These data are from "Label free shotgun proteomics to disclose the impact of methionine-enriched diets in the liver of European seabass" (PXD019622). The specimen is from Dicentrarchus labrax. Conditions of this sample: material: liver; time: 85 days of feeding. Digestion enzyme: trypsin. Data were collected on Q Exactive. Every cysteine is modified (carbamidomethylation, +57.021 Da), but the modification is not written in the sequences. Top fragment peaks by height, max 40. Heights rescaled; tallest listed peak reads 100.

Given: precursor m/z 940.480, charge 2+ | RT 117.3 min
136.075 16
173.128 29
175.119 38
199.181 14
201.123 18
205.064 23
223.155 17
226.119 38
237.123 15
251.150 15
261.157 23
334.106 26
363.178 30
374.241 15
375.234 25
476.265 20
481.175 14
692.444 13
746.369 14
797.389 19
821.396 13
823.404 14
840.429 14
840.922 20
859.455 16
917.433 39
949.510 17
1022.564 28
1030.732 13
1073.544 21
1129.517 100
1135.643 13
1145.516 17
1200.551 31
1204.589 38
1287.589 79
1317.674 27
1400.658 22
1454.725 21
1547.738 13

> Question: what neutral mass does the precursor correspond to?
The value is 1878.945 Da, the product of (m/z − 1.00728) and 2.

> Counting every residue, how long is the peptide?
Number of residues: 16.

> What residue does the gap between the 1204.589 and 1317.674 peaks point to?
The difference is 113.085, which corresponds to leucine or isoleucine (L/I), residue mass 113.084.

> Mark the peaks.
261.157 [y_2 +NK], 374.241 [y_3 +L], 746.369 [y_6 +NEE], 859.455 [y_7 +I], 1073.544 [y_9 +DV], 1204.589 [y_10 +M], 1317.674 [y_11 +I], 1454.725 [y_12 +H], 840.429 [y_14++ +PQ], 201.123 [b_2 +TV], 173.128 [a_2], 363.178 [int PQH], 476.265 [int PQHI]

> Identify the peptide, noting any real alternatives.
TVPQHIMDVINEELNK (99%)